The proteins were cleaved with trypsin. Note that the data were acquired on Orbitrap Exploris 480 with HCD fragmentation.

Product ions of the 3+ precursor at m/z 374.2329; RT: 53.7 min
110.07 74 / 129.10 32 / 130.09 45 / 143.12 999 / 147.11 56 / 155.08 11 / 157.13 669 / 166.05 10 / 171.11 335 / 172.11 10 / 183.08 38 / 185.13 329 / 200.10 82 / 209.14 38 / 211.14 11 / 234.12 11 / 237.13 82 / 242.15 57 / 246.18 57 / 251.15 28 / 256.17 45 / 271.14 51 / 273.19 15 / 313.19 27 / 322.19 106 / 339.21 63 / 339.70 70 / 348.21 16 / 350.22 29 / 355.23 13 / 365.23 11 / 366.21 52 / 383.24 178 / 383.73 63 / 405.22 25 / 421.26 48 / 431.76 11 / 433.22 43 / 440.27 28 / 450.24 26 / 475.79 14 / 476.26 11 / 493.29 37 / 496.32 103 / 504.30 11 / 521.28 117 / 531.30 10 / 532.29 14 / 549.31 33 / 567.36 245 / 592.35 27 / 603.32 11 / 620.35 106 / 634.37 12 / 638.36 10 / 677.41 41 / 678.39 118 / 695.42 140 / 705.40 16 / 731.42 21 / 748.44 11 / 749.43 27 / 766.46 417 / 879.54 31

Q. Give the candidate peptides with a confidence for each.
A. AVALAQALHVK (99%)

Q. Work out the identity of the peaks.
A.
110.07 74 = imm(H) / 129.10 32 = y1-H2O / 130.09 45 = y1-NH3 / 143.12 999 = a2 / 147.11 56 = y1 / 155.08 11 = unknown / 157.13 669 = int AL-CO / 166.05 10 = unknown / 171.11 335 = b2 / 172.11 10 = int AQ-CO / 183.08 38 = unknown / 185.13 329 = int AL / 200.10 82 = int AQ / 209.14 38 = int HV-CO / 211.14 11 = unknown / 234.12 11 = unknown / 237.13 82 = int HV / 242.15 57 = b3 / 246.18 57 = y2 / 251.15 28 = int LH / 256.17 45 = int ALA / 271.14 51 = int AQA / 273.19 15 = unknown / 313.19 27 = int LAQ / 322.19 106 = int ALH / 339.21 63 = unknown / 339.70 70 = y6-NH3++ / 348.21 16 = y6++ / 350.22 29 = int LHV / 355.23 13 = b4 / 365.23 11 = y3-H2O / 366.21 52 = y3-NH3 / 383.24 178 = y3 / 383.73 63 = y7++ / 405.22 25 = unknown / 421.26 48 = int ALHV / 431.76 11 = y8-NH3++ / 433.22 43 = unknown / 440.27 28 = y8++ / 450.24 26 = int QALH / 475.79 14 = y9++ / 476.26 11 = unknown / 493.29 37 = unknown / 496.32 103 = y4 / 504.30 11 = unknown / 521.28 117 = unknown / 531.30 10 = unknown / 532.29 14 = unknown / 549.31 33 = unknown / 567.36 245 = y5 / 592.35 27 = unknown / 603.32 11 = unknown / 620.35 106 = unknown / 634.37 12 = unknown / 638.36 10 = unknown / 677.41 41 = unknown / 678.39 118 = y6-NH3 / 695.42 140 = y6 / 705.40 16 = unknown / 731.42 21 = unknown / 748.44 11 = unknown / 749.43 27 = y7-NH3 / 766.46 417 = y7 / 879.54 31 = y8

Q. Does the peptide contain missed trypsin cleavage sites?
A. Zero.

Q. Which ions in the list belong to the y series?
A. y1, y2, y3, y4, y5, y6, y7, y8 and y9.